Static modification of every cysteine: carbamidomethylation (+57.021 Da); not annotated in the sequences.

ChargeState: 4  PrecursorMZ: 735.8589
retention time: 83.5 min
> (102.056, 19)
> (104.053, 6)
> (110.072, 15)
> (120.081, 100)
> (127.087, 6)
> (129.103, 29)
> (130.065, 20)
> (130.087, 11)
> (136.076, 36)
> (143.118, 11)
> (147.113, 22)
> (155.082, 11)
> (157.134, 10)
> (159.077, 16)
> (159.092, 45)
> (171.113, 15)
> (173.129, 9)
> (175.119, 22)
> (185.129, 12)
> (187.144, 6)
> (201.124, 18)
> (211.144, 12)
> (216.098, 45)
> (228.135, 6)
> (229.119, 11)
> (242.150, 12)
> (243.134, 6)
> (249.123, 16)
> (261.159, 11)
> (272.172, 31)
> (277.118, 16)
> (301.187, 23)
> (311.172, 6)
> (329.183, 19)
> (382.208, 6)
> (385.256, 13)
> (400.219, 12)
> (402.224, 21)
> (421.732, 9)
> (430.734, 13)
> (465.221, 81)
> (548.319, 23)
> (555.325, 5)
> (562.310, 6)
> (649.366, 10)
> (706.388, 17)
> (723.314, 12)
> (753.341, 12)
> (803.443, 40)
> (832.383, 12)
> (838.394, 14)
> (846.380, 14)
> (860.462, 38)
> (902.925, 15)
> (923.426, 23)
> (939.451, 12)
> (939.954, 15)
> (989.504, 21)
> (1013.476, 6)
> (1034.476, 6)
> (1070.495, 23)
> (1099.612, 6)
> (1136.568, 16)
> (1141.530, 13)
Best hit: FEDKDGDKVVAGDEWLFEGPGTYIPR [99%]
PTMs: none
Calculated mass: 2939.3978 Da
Precursor error: +3.0 ppm
Share of listed intensity explained: 56%
Protein: Major vault protein (MVP, Q14764)
Organism: Homo sapiens
Explained peaks:
mz,ion
102.056,immonium E
120.081,immonium F
127.087,internal GP-CO
136.076,immonium Y
143.118,internal VA-CO
155.082,internal GP
159.077,internal GT
159.092,immonium W
171.113,internal VA
175.119,y1
211.144,internal IP
228.135,internal VAG
249.123,a2
261.159,internal LF
272.172,y2
277.118,b2
385.256,y3
400.219,internal GDKV
402.224,y7++
421.732,y8-H2O++
430.734,y8++
548.319,y4
649.366,y5
706.388,y6
753.341,b14++
803.443,y7
846.380,b15++
860.462,y8
902.925,b16++
989.504,y9
1034.476,b9
1136.568,y10

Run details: Origin (species): Homo sapiens. Experimental condition: material: kidney tissue; method: LC-MS/MS, Q Exactive HF. The peptide ions were fragmented by HCD.